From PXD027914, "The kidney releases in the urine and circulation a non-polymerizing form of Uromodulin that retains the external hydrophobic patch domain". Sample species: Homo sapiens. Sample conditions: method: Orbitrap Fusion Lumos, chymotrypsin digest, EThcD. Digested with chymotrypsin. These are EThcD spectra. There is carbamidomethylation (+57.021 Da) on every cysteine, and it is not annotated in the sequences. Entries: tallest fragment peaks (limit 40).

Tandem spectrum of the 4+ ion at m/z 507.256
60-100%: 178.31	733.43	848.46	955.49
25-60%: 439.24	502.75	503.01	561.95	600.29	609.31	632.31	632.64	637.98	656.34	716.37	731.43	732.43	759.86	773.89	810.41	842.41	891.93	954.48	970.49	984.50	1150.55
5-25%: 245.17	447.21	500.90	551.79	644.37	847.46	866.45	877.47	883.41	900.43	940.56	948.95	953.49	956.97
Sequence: RAVPHPDSQPDTIDHDLL, probable, 90%
Modifications: none
Cleavages seen: 8 of 17
Source protein: Complement factor D (CFD, P00746)
Species: Homo sapiens
Neutral mass: 2024.995 Da
Stretches of unproven order: R1-A2, V3-S8, Q9-P10, T12-I13, D16-L17
Peak annotations:
* 600.29 = y16+++
* 810.41 = z7
* 1150.55 = z10
* 891.93 = z16++
* 632.31 = b17+++
* 245.17 = c2
* 877.47 = c8
* 439.24 = c8++
* 551.79 = c10++
* 609.31 = c11++
* 716.37 = c13++
* 773.89 = c14++
* 842.41 = c15++
* 561.95 = c15+++
* 637.98 = c17+++
* 970.49 = b9-H2O
* 502.75 = prec-H2O++++
* 503.01 = prec-H2O++++ isotope
* 632.64 = b17+++ isotope